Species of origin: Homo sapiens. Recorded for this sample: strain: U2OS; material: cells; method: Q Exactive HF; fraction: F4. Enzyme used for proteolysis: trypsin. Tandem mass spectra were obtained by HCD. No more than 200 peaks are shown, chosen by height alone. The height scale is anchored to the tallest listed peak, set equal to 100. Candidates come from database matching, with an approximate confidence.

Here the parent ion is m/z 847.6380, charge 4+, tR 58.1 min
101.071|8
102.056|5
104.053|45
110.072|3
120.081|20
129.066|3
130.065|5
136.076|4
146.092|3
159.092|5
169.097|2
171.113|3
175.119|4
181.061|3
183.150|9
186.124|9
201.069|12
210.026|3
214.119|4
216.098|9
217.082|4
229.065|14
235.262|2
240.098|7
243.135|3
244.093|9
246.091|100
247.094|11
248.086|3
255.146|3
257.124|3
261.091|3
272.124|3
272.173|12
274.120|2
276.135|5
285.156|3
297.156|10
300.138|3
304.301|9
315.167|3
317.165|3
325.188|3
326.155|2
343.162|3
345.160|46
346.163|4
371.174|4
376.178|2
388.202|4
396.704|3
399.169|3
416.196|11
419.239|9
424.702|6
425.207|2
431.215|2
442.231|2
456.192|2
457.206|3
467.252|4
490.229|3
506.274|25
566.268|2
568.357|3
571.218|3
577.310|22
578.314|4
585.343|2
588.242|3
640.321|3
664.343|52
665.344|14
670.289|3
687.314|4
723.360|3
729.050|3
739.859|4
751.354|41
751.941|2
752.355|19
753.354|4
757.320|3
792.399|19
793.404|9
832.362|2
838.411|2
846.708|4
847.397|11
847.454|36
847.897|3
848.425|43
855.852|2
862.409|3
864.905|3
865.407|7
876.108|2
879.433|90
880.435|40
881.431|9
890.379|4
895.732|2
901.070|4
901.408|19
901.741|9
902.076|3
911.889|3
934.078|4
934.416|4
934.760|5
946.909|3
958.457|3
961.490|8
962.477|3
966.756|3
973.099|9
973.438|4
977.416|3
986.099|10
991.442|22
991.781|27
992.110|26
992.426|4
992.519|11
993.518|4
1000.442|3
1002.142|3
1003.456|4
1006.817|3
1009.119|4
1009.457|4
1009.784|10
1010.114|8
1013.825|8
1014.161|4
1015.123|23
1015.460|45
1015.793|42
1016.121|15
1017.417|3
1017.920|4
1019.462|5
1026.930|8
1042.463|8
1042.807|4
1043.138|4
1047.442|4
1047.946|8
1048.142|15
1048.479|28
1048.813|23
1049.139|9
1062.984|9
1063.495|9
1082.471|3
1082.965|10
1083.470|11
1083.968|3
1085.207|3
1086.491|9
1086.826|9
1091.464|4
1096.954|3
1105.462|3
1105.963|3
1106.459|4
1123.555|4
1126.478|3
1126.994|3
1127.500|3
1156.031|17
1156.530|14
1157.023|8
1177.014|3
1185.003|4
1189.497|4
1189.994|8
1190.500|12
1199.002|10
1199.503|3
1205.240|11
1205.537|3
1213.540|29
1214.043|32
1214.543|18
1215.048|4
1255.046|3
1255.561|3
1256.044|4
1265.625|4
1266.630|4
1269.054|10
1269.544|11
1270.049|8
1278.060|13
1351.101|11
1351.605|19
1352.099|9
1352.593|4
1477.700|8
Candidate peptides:
  MNVAGDVFQN[Deamidated]GESATHHNPDSWISQSASFPR (confidence 98%)
PTMs: deamidation on N10
Elemental formula: C145H211N43O50S
Precursor error: +6.4 ppm
Matched intensity: 65%
Cleavages seen: 21 of 30
Protein match: Zinc finger MYM-type protein 2 (ZMYM2, Q9UBW7)
Location: 264-294
Taxon: Homo sapiens
Observed mass: 3386.523 Da
Order not shown by the fragments: M1-N2, G5-D6, F8-Q9, G11-E12, S13-H16, H17-N18, P19-D20
Interpreted peaks: 101.071 = Q immonium, 102.056 = E immonium, 104.053 = M immonium, 110.072 = H immonium, 120.081 = F immonium, 129.066 = internal AG, 159.092 = W immonium, 171.113 = internal VA, 175.119 = y1, 186.124 = internal NV-CO, 214.119 = internal NV, 216.098 = internal SQ, 217.082 = internal ES, 229.065 = b2-NH3, 244.093 = internal QN[Deamidated], 246.091 = b2, 247.094 = b2+i, 255.146 = y2-NH3, 272.124 = internal GDV, 272.173 = y2, 274.120 = internal SW, 276.135 = internal FQ, 285.156 = internal NVA, 317.165 = a3, 343.162 = internal VAGD, 345.160 = b3, 346.163 = b3+i, 388.202 = a4, 396.704 = y7²⁺, 399.169 = b4-NH3, 416.196 = b4, 419.239 = y3, 431.215 = y8-H2O²⁺, 456.192 = b5-NH3, 490.229 = internal DVFQ, 506.274 = y4, 571.218 = b6-NH3, 577.310 = y5, 578.314 = y5+i, 588.242 = b6, 664.343 = y6, 665.344 = y6+i, 670.289 = b7-NH3, 687.314 = b7, 792.399 = y7, 793.404 = y7+i, 862.409 = y8-NH3, 864.905 = y15²⁺, 879.433 = y8, 880.435 = y8+i, 881.431 = y8+2i, 890.379 = b17-NH3²⁺, 901.070 = y24³⁺, 946.909 = b18-H2O²⁺, 991.442 = y27³⁺, 991.781 = y27³⁺+i, 992.110 = y27³⁺+2i, 992.519 = y9, 993.518 = y9+i, 1015.123 = y28³⁺, 1015.460 = y28³⁺+i, 1015.793 = y28³⁺+2i, 1016.121 = y28³⁺+3i, 1048.142 = y29³⁺, 1048.479 = y29³⁺+i, 1048.813 = y29³⁺+2i, 1049.139 = y29³⁺+3i, 1062.984 = y19²⁺, 1063.495 = y19²⁺+i, 1096.954 = b21-NH3²⁺, 1105.462 = b21²⁺, 1105.963 = b21²⁺+i, 1106.459 = b21²⁺+2i, 1156.031 = y21²⁺, 1156.530 = y21²⁺+i, 1157.023 = y21²⁺+2i, 1189.497 = b22-H2O²⁺, 1189.994 = b22-NH3²⁺, 1190.500 = b22-NH3²⁺+i, 1213.540 = y22²⁺, 1214.043 = y22²⁺+i, 1214.543 = y22²⁺+2i, 1215.048 = y22²⁺+3i, 1255.046 = b23²⁺, 1265.625 = y11, 1266.630 = y11+i, 1269.054 = y23-NH3²⁺, 1351.101 = y24²⁺, 1351.605 = y24²⁺+i, 1352.099 = y24²⁺+2i, 1352.593 = y24²⁺+3i, 1477.700 = y13